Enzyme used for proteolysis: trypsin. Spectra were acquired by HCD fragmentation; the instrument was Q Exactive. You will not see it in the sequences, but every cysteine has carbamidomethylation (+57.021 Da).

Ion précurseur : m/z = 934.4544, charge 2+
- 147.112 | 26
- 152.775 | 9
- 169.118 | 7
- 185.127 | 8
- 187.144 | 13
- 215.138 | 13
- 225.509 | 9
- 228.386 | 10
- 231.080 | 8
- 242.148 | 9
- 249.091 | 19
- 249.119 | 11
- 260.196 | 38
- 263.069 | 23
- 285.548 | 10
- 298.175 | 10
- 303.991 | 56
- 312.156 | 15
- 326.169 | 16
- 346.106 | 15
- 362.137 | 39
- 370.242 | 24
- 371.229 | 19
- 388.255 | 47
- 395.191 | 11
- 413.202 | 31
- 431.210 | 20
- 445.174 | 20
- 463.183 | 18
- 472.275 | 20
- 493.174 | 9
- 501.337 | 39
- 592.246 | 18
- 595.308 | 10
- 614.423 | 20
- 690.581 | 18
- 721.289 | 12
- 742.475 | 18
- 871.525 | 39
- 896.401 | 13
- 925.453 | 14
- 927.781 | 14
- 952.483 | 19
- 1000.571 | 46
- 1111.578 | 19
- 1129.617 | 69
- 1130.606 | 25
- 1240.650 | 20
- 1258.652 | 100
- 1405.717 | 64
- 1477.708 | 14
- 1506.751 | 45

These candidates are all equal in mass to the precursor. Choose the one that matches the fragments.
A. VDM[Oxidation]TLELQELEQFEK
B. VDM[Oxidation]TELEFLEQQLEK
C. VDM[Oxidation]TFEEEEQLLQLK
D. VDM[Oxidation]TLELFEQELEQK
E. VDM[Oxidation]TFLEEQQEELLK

The answer is C. The b and y ions that match come to 5 for A, 5 for B, 14 for C, 5 for D and 7 for E.

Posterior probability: 0.99
Fragment annotation:
y1: 147.112
internal M[Oxidation]T-H2O: 231.080
internal QL: 242.148
internal M[Oxidation]T: 249.091
y2: 260.196
internal DM[Oxidation]: 263.069
b3: 362.137
y3-H2O: 370.242
y3-NH3: 371.229
y3: 388.255
b4-H2O: 445.174
b4: 463.183
y4: 501.337
b5-H2O: 592.246
y5: 614.423
b6-H2O: 721.289
y6: 742.475
y7: 871.525
prec-H2O++: 925.453
y8: 1000.571
y9: 1129.617
y10-H2O: 1240.650
y10: 1258.652
y11: 1405.717
y12: 1506.751